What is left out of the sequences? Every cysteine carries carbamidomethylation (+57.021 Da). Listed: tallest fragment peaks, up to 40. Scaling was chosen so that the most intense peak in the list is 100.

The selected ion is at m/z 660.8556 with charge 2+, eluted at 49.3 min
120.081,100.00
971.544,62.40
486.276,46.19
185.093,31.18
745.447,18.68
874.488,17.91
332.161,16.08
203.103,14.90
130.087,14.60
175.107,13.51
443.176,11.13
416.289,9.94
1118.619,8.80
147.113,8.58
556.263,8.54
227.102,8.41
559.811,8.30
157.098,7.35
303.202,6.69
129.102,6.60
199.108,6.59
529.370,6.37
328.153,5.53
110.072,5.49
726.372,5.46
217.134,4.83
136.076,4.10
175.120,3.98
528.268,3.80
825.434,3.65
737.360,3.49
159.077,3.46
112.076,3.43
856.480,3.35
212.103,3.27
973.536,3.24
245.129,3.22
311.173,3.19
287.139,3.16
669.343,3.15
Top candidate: TTFPETDILGVK
Confidence: 0.99
Formula: C60H97N13O20 | Monoisotopic mass: 1319.6973 Da | Precursor error: -0.5 ppm | Explained intensity: 89% | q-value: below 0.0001 | Residues whose order the peaks leave open: T6-D7, G10-V11
Annotated peaks: 147.113 -> y1, 303.202 -> y3, 416.289 -> y4, 529.370 -> y5, 745.447 -> y7, 874.488 -> y8, 971.544 -> y9, 486.276 -> y9++, 1118.619 -> y10, 559.811 -> y10++, 203.103 -> b2, 129.102 -> y1-H2O, 130.087 -> y1-NH3, 856.480 -> y8-H2O, 185.093 -> b2-H2O, 332.161 -> b3-H2O, 175.107 -> a2, 157.098 -> int. GV, 199.108 -> int. PE-CO, 217.134 -> int. FP-CO, 227.102 -> int. PE, 245.129 -> int. FP, 328.153 -> int. PET, 443.176 -> int. PETD, 556.263 -> int. PETDI, 120.081 -> imm F

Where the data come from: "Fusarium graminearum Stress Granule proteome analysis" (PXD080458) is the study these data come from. The sample analysed here came from Fusarium graminearum. Sample details: extract: stress granule-enriched fraction. Digest: trypsin. Source instrument: Q Exactive.